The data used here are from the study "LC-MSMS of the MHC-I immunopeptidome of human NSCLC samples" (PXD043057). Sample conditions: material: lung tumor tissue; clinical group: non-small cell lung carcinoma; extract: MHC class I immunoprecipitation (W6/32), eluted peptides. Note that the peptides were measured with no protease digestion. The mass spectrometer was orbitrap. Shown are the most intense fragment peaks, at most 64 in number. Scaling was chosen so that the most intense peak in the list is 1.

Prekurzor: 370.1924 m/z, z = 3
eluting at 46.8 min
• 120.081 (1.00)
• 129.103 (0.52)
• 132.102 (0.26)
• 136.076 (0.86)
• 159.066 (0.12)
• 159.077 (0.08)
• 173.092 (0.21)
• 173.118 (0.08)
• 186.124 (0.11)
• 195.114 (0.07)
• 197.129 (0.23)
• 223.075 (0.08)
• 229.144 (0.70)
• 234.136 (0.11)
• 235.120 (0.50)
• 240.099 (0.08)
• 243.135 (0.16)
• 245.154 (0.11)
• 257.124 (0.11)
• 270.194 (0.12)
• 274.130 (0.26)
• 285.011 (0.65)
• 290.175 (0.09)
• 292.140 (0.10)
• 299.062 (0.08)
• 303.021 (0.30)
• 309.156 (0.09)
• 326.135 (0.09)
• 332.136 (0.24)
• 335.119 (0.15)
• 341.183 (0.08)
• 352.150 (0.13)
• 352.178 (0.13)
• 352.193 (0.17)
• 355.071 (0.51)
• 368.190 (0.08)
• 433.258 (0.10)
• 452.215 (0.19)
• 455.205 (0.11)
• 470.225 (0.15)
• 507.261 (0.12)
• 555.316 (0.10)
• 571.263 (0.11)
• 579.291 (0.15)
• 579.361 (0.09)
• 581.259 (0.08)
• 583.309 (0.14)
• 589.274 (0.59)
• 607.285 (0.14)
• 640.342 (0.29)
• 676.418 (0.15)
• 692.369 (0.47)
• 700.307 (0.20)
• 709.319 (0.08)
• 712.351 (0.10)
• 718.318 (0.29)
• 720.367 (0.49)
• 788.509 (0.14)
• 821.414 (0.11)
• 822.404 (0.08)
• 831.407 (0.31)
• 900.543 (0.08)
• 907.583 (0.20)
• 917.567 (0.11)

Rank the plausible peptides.
HPDKEIEQL [near certain]

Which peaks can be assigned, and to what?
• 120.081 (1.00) unknown
• 129.103 (0.52) unknown
• 132.102 (0.26) y1
• 136.076 (0.86) unknown
• 159.066 (0.12) unknown
• 159.077 (0.08) unknown
• 173.092 (0.21) unknown
• 173.118 (0.08) unknown
• 186.124 (0.11) unknown
• 195.114 (0.07) unknown
• 197.129 (0.23) unknown
• 223.075 (0.08) unknown
• 229.144 (0.70) unknown
• 234.136 (0.11) unknown
• 235.120 (0.50) b2
• 240.099 (0.08) unknown
• 243.135 (0.16) y2-17
• 245.154 (0.11) unknown
• 257.124 (0.11) unknown
• 270.194 (0.12) unknown
• 274.130 (0.26) unknown
• 285.011 (0.65) unknown
• 290.175 (0.09) unknown
• 292.140 (0.10) unknown
• 299.062 (0.08) unknown
• 303.021 (0.30) unknown
• 309.156 (0.09) unknown
• 326.135 (0.09) unknown
• 332.136 (0.24) b3-18
• 335.119 (0.15) unknown
• 341.183 (0.08) internal PDK
• 352.150 (0.13) unknown
• 352.178 (0.13) b6-17^2
• 352.193 (0.17) unknown
• 355.071 (0.51) unknown
• 368.190 (0.08) unknown
• 433.258 (0.10) unknown
• 452.215 (0.19) unknown
• 455.205 (0.11) unknown
• 470.225 (0.15) internal PDKE
• 507.261 (0.12) unknown
• 555.316 (0.10) unknown
• 571.263 (0.11) unknown
• 579.291 (0.15) a5
• 579.361 (0.09) unknown
• 581.259 (0.08) unknown
• 583.309 (0.14) internal PDKEI
• 589.274 (0.59) b5-18
• 607.285 (0.14) b5
• 640.342 (0.29) unknown
• 676.418 (0.15) unknown
• 692.369 (0.47) a6
• 700.307 (0.20) unknown
• 709.319 (0.08) unknown
• 712.351 (0.10) internal PDKEIE
• 718.318 (0.29) unknown
• 720.367 (0.49) b6
• 788.509 (0.14) unknown
• 821.414 (0.11) unknown
• 822.404 (0.08) unknown
• 831.407 (0.31) b7-18
• 900.543 (0.08) unknown
• 907.583 (0.20) unknown
• 917.567 (0.11) unknown

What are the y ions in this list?
y1.

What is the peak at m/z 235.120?
It is b2 at m/z 235.120: the first 2 residues (HP), charge 1+.

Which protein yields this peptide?
Sodium/calcium exchanger 1 (SLC8A1, P32418), residues 337 to 345.